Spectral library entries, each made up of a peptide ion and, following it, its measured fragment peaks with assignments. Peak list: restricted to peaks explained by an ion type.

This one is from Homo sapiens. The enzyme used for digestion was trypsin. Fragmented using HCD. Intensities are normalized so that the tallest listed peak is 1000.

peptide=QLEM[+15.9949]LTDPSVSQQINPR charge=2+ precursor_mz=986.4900
175.118 23 (y1)
214.154 45 (a2)
224.138 23 (b2-H2O)
225.123 23 (b2-NH3)
242.149 45 (b2)
259.073 46 (internal EM[+15.9949]-H2O)
261.127 12 (internal M[+15.9949]L)
272.170 150 (y2)
277.084 118 (internal EM[+15.9949])
353.181 40 (b3-H2O)
354.164 80 (b3-NH3)
369.185 18 (y3-NH3)
371.190 65 (b3)
372.156 24 (internal LEM[+15.9949]-H2O)
386.213 134 (y3)
390.168 19 (internal LEM[+15.9949])
499.298 55 (y4)
500.215 41 (b4-H2O)
501.201 255 (b4-NH3)
518.224 43 (b4)
603.317 17 (a5)
613.299 21 (b5-H2O)
614.288 55 (b5-NH3)
631.311 49 (b5)
714.345 42 (b6-H2O)
715.337 51 (b6-NH3)
755.412 39 (y6)
829.373 121 (b7-H2O)
842.445 250 (y7)
847.385 52 (b7)
941.511 69 (y8)
954.493 15 (prec-CH4SO^2)
977.487 255 (prec-H2O^2)
1028.546 48 (y9)
1107.593 15 (y10-H2O)
1125.597 1000 (y10)
1130.538 19 (b10)
1240.621 262 (y11)
1341.670 255 (y12)
1454.763 78 (y13)
Estimated probability: 0.99

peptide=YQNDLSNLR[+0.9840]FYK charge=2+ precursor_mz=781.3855
120.081 42 (Imm-F)
129.102 75 (y1-H2O)
130.086 37 (y1-NH3)
136.076 1000 (Imm-Y)
147.113 116 (y1)
201.123 20 (internal LS)
202.082 32 (internal SN)
228.134 22 (internal NL)
230.077 49 (internal ND)
243.109 22 (internal QN)
264.134 35 (a2)
271.176 15 (internal LR[+0.9840])
275.103 118 (b2-NH3)
283.144 33 (internal FY-CO)
292.129 262 (b2)
292.164 16 (y2-H2O)
310.176 131 (y2)
311.137 20 (internal FY)
315.166 70 (internal LSN)
343.161 52 (internal NDL)
358.136 30 (internal QND)
389.144 18 (b3-NH3)
406.170 19 (b3)
430.192 33 (internal NDLS)
457.244 257 (y3)
504.171 32 (b4-NH3)
521.199 44 (b4)
597.303 29 (y4-NH3)
614.329 57 (y4)
727.415 29 (y5)
824.429 26 (y6-NH3)
841.458 35 (y6)
911.460 58 (y7-NH3)
928.486 79 (y7)
1041.573 31 (y8)
1156.601 27 (y9)
1253.612 78 (y10-NH3)
1270.637 61 (y10)
Estimated probability: 0.99